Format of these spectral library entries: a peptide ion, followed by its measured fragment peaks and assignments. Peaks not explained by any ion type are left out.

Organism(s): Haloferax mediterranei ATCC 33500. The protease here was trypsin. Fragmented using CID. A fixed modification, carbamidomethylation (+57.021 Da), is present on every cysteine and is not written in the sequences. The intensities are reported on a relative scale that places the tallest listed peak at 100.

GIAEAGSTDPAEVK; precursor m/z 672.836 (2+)
70.065	16	imm. P
74.060	12	imm. T
86.095	14	imm. L/I
143.118	100	a2
147.112	21	y1
171.112	76	b2
173.090	44	int(AE-CO)
201.087	96	int(AE)
242.149	70	b3
246.180	58	y2
272.124	31	int(AEA)
371.190	38	b4
385.206	10	int(IAEA)
414.230	22	a5
423.708	10	y8++
442.229	22	b5
543.312	55	y5
552.257	21	y11++
587.787	29	y12++
784.354	13	b9-H2O
846.418	54	y8
903.441	37	y9
974.477	34	y10
1103.506	8	y11
1174.555	25	y12
Chance of being right: 0.99

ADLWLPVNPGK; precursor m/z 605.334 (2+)
70.064	5	imm. P
86.096	80	imm. L/I
159.091	33	imm. W
187.070	17	b2
300.161	39	b3
301.186	26	y3
311.173	10	int(PVN)
397.217	5	y4-H2O
415.222	5	y4
424.252	6	int(LPVN)
455.755	5	y8++
458.236	20	a4
486.233	48	b4
514.307	4	y5
528.277	9	int(DLWL)
571.323	11	a5
581.301	12	b5-H2O
599.318	29	b5
611.350	100	y6
724.436	57	y7
909.474	4	b8
910.512	31	y8
Chance of being right: 0.99

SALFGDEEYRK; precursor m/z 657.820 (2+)
60.044	6	a1
84.081	13	imm. K-NH3
86.096	100	imm. L/I
120.080	14	imm. F
129.100	7	y1-H2O
131.082	47	a2
159.076	25	b2
245.076	17	int(DE)
254.152	14	b3-H2O
272.159	62	b3
286.192	6	y2-NH3
391.230	14	a4
419.224	12	b4
420.191	8	y6++
448.713	11	y7++
476.249	19	b5
522.243	20	y8++
578.786	23	y9++
595.315	17	y4
720.308	6	b7
724.374	8	y5
896.408	52	y7
1043.476	48	y8
1156.583	5	y9
Chance of being right: 0.99